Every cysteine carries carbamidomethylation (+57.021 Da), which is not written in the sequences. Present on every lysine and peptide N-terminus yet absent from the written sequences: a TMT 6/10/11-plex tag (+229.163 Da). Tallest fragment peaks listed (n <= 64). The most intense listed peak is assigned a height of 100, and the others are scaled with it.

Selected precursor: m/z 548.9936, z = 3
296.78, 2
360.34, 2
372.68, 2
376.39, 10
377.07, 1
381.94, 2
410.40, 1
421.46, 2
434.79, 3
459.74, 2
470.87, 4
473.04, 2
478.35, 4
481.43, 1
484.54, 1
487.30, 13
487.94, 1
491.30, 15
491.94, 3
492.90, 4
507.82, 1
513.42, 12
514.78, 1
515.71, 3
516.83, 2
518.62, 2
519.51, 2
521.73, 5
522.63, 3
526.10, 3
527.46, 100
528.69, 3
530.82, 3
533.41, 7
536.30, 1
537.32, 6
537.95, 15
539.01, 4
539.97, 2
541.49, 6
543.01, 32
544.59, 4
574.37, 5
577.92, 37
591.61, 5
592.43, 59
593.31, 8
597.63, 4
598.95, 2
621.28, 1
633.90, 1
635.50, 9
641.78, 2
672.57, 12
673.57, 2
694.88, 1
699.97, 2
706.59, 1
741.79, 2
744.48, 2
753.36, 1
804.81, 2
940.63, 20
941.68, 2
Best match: IVVMPGGGITDK
Certainty: near certain, 99%
Competing matches: none close
Modified residues: only the fixed ones
Chemical formula: C68[13C]8H131N15[15N]2O20S
Calculated mass: 1643.9686 Da
Matched intensity: 74%
Order not shown by the fragments: I1-V3, P5-G8
Matched peaks: 296.78 [y3++] | 376.39 [y1] | 470.87 [b8++] | 487.30 [y8++] | 491.30 [y2] | 513.42 [a3] | 527.46 [b9++] | 541.49 [b3] | 543.01 [parent-H2O+++] | 574.37 [y3-H2O] | 577.92 [b10++] | 592.43 [y3] | 593.31 [y3 13C] | 635.50 [b11++] | 672.57 [b4] | 673.57 [b4 13C] | 744.48 [y5-H2O] | 940.63 [b8] | 941.68 [b8 13C]

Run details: The sample derives from Mus musculus. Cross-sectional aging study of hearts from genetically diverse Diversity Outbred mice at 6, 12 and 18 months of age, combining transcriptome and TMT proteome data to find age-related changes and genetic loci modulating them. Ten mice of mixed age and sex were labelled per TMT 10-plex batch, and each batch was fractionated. Sample details: strain: Diversity Outbred; material: heart; mixed in run: 10 mice of ages 6, 12 and 18 months, both sexes. Protein cleavage by trypsin. Instrument used: Orbitrap Fusion. Fragmentation used: CID. Fragment m/z values are accurate only to about 0.5.